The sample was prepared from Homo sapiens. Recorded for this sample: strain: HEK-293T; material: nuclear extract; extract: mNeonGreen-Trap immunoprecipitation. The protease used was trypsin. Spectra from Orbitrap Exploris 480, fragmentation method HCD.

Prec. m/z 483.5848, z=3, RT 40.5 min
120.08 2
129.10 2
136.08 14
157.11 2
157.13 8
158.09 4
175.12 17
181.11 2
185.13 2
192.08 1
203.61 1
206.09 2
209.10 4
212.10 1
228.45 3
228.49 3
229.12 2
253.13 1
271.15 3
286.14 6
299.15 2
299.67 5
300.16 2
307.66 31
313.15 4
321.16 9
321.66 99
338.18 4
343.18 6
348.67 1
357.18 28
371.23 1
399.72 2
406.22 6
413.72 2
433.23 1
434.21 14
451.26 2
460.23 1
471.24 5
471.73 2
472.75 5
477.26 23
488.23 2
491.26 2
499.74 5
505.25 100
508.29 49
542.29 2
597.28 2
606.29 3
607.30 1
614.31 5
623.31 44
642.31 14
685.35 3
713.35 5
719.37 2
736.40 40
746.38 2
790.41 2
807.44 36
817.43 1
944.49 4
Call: RNYAHALDGLYR
Certainty: high
Other contenders: none close
Precursor mass error: +0.4 ppm | Share of listed intensity explained: 88% | Backbone bonds with an ion: 10 of 11 | Observed mass: 1447.733 Da
Peaks accounted for: 136.08 immonium Y, 157.11 y1-H2O, 157.13 internal AL-CO, 158.09 y1-NH3, 175.12 y1, 181.11 internal AH-CO, 185.13 internal AL, 209.10 internal AH, 229.12 internal LD, 253.13 b4^2+, 271.15 b2, 286.14 internal LDG, 313.15 b5-NH3^2+, 321.16 y2-NH3, 321.66 b5^2+, 338.18 y2, 348.67 b6-NH3^2+, 357.18 b6^2+, 406.22 a3, 413.72 b7^2+, 434.21 b3, 451.26 y3, 471.24 b8^2+, 472.75 y8^2+, 477.26 a4, 488.23 b4-NH3, 491.26 y4-NH3, 499.74 b9^2+, 505.25 b4, 508.29 y4, 606.29 y5-NH3, 623.31 y5, 642.31 b5, 685.35 a6, 713.35 b6, 719.37 y6-NH3, 736.40 y6, 790.41 y7-NH3, 807.44 y7, 944.49 y8